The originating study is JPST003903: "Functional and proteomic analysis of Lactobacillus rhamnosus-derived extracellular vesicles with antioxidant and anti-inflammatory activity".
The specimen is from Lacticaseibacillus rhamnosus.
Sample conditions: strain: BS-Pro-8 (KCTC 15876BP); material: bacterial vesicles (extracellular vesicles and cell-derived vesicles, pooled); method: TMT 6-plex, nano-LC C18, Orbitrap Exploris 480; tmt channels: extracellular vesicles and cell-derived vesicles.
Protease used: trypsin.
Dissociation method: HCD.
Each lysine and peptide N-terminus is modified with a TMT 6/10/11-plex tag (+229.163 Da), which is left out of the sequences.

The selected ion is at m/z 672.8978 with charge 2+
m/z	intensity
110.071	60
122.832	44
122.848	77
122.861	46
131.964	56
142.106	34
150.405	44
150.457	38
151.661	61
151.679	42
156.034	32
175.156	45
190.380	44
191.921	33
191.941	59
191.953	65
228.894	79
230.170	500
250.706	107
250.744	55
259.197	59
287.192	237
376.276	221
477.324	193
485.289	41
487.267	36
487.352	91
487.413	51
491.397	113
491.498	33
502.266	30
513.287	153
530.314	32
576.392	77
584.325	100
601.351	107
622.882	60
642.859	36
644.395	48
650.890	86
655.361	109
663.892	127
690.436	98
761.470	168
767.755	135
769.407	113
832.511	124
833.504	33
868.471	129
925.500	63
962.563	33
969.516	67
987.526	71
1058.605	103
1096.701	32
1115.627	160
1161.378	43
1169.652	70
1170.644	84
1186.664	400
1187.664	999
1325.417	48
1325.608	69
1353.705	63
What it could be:
1. GPQ(+0.98)AANVTK (prob. 0.98)
Modifications: deamidation on Q3
Elemental formula: C53[13C]8H103N13[15N]2O18
Calculated mass: 1343.7815 Da
Precursor error: -0.3 ppm
Bonds covered: 7 of 8
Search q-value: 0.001
Precursor neutral mass: 1343.781 Da
Residues the ladder does not order: P2-Q3
Peak labels: 376.28 -> y1 | 477.32 -> y2 | 576.39 -> y3 | 690.44 -> y4 | 761.47 -> y5 | 832.51 -> y6 | 1058.61 -> y8 | 287.19 -> b1 | 513.29 -> b3 | 584.33 -> b4 | 655.36 -> b5 | 769.41 -> b6 | 868.47 -> b7 | 969.52 -> b8 | 259.20 -> a1 | 485.29 -> a3 | 663.89 -> parent-H2O++ | 230.17 -> tag ion